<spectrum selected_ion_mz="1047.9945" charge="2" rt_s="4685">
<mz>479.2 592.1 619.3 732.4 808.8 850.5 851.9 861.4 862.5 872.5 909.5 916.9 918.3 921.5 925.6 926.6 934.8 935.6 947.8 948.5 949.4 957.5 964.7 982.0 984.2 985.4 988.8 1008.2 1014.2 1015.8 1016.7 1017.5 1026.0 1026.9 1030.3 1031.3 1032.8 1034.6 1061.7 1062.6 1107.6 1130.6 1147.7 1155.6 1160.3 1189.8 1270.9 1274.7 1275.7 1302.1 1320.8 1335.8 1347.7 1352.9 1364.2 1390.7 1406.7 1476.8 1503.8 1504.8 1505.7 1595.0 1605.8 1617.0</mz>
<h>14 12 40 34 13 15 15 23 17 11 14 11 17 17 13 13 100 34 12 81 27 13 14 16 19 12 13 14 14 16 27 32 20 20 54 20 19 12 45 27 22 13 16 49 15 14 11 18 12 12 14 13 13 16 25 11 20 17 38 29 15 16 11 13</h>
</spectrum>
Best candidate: DYAEINDNVLSEIETDVR
Certainty: 99%
Other contenders: nothing close
PTMs: none; Formula: C88H139N23O36; Calculated monoisotopic mass: 2093.9753 Da; Error: -0.4 ppm; Cleavages seen: 9 of 17; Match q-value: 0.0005; Precursor neutral mass: 2093.974 Da; Order not shown by the fragments: D1-E4, N6-D7, N8-V9, T15-R18
Matched peaks: y8 (948.5), y9 (1061.7), y5 (619.3), y13 (1503.8), y6 (732.4), b9-NH3 (1017.5), y13 13C (1504.8), y9 13C (1062.6), y8 13C (949.4), y7 (861.4), y11 (1274.7), b8-NH3 (918.3), b13 (1476.8), b4 (479.2), y14 (1617.0), y11 13C (1275.7), b14 (1605.8)

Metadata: Protease used: trypsin. Precursors were fragmented using CID; instrument: LTQ Orbitrap Velos. Low-resolution MS/MS; allow 0.5 m/z on fragment masses.